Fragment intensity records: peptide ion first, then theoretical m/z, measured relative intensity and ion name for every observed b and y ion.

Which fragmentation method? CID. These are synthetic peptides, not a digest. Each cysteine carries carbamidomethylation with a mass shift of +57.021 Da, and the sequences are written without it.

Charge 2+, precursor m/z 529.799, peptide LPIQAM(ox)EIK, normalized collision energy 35
211.144 = 8.1 [b2]
260.197 = 9.7 [y2]
268.641 = 0.1 [y4^2]
324.228 = 3.2 [b3]
389.239 = 1.7 [y3]
424.731 = 10.8 [y7^2]
452.287 = 10.8 [b4]
473.257 = 100.0 [y8^2]
523.324 = 4.2 [b5]
536.275 = 3.2 [y4]
607.312 = 14.8 [y5]
670.359 = 2.3 [b6]
735.371 = 21.6 [y6]
799.402 = 16.3 [b7]
848.455 = 19.9 [y7]
912.486 = 14.7 [b8]
945.507 = 5.8 [y8]

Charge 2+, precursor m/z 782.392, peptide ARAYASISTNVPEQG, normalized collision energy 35
228.146 = 0.1 [b2]
299.183 = 0.2 [b3]
333.140 = 0.4 [y3]
367.203 = 0.1 [b7^2]
430.193 = 56.8 [y4]
461.243 = 0.2 [b9^2]
462.246 = 1.6 [b4]
518.265 = 0.3 [b10^2]
529.262 = 5.8 [y5]
533.283 = 2.4 [b5]
567.799 = 1.2 [b11^2]
616.325 = 0.6 [b12^2]
620.315 = 2.3 [b6]
643.305 = 2.3 [y6]
680.846 = 0.9 [b13^2]
733.399 = 17.6 [b7]
744.876 = 10.3 [b14^2]
746.873 = 1.5 [y14^2]
820.431 = 3.4 [b8]
831.384 = 9.9 [y8]
921.479 = 3.7 [b9]
944.468 = 0.8 [y9]
1031.500 = 2.0 [y10]
1035.522 = 7.1 [b10]
1102.537 = 1.5 [y11]
1134.590 = 100.0 [b11]
1231.643 = 0.2 [b12]
1265.601 = 0.3 [y12]
1336.638 = 0.5 [y13]
1360.686 = 2.8 [b13]

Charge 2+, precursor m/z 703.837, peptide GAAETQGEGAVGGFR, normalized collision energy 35
200.103 = 0.3 [b3]
322.187 = 4.7 [y2]
329.146 = 7.5 [b4]
332.182 = 0.1 [y7^2]
379.209 = 13.4 [y3]
430.193 = 9.7 [b5]
436.230 = 100.0 [y4]
489.244 = 1.2 [y10^2]
535.299 = 38.9 [y5]
558.252 = 16.7 [b6]
604.289 = 9.1 [y12^2]
606.336 = 13.5 [y6]
615.273 = 6.7 [b7]
639.807 = 21.6 [y13^2]
663.357 = 63.6 [y7]
675.326 = 0.6 [y14^2]
744.316 = 20.6 [b8]
792.400 = 17.2 [y8]
801.337 = 4.3 [b9]
849.421 = 91.7 [y9]
872.374 = 19.2 [b10]
971.443 = 59.4 [b11]
977.480 = 37.5 [y10]
1028.464 = 10.9 [b12]
1078.528 = 41.6 [y11]
1085.486 = 4.5 [b13]
1207.570 = 3.2 [y12]
1232.554 = 8.9 [b14]
1278.607 = 1.0 [y13]

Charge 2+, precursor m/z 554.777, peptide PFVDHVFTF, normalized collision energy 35
166.086 = 20.0 [y1]
245.128 = 11.2 [b2]
267.134 = 35.4 [y2]
325.668 = 1.5 [y5^2]
344.197 = 3.7 [b3]
348.179 = 8.5 [b6^2]
414.202 = 9.9 [y3]
421.713 = 14.7 [b7^2]
459.224 = 20.8 [b4]
472.237 = 100.0 [b8^2]
506.250 = 8.3 [y8^2]
513.271 = 4.6 [y4]
596.283 = 11.8 [b5]
650.330 = 9.7 [y5]
695.351 = 47.4 [b6]
765.357 = 7.5 [y6]
842.420 = 61.5 [b7]
864.425 = 23.5 [y7]
943.467 = 35.5 [b8]
1011.493 = 0.7 [y8]